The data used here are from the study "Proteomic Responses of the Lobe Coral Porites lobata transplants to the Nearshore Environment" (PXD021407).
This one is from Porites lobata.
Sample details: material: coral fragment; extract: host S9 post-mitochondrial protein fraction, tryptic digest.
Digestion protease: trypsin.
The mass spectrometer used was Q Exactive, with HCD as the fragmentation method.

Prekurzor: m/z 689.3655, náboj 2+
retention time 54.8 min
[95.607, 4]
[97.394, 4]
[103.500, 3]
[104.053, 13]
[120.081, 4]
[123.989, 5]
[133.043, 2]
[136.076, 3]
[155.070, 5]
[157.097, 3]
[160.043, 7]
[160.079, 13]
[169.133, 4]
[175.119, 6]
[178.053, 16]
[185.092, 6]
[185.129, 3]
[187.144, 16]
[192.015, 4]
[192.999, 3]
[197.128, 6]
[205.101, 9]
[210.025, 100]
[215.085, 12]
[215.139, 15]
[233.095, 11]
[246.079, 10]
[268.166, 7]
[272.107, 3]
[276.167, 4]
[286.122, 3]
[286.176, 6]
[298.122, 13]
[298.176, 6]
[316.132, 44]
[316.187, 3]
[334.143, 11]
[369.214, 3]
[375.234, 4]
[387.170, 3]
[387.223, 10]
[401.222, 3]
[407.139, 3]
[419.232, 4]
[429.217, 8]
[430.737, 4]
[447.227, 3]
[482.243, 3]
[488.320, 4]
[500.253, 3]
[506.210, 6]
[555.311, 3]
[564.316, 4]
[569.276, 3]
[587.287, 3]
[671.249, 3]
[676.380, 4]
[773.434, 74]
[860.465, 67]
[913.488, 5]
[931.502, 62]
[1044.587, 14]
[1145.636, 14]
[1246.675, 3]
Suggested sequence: MTTLASPGMIVTR
Probability correct: 0.99
PTMs: none
Calculated monoisotopic mass: 1376.7156 Da
Precursor error: +0.6 ppm
Explained intensity: 68%
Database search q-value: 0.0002
Interpreted peaks:
* 773.434 = y7
* 860.465 = y8
* 931.502 = y9
* 316.132 = b3-H2O
* 187.144 = int TL-CO
* 215.139 = int TL
* 1044.587 = y10
* 1145.636 = y11
* 104.053 = imm. M
* 215.085 = b2-H2O
* 334.143 = b3
* 233.095 = b2
* 387.223 = y7 2+
* 205.101 = a2
* 429.217 = b4-H2O
* 268.166 = int TLA-H2O
* 185.092 = int SP
* 197.128 = int TL-H2O
* 175.119 = y1
* 298.176 = int TTL-H2O
* 286.176 = int TLA
* 913.488 = y9-H2O
* 564.316 = y11-H2O 2+
* 430.737 = y8 2+
* 676.380 = y6
* 419.232 = a4
* 276.167 = y2
* 488.320 = y4
* 375.234 = y3
* 369.214 = int LASP
* 316.187 = int TTL
* 500.253 = b5-H2O
* 447.227 = b4
* 185.129 = int LA
* 587.287 = b6-H2O
* 401.222 = int GMIV
* 157.097 = int SP-CO
* 286.122 = int PGM
* 1246.675 = y12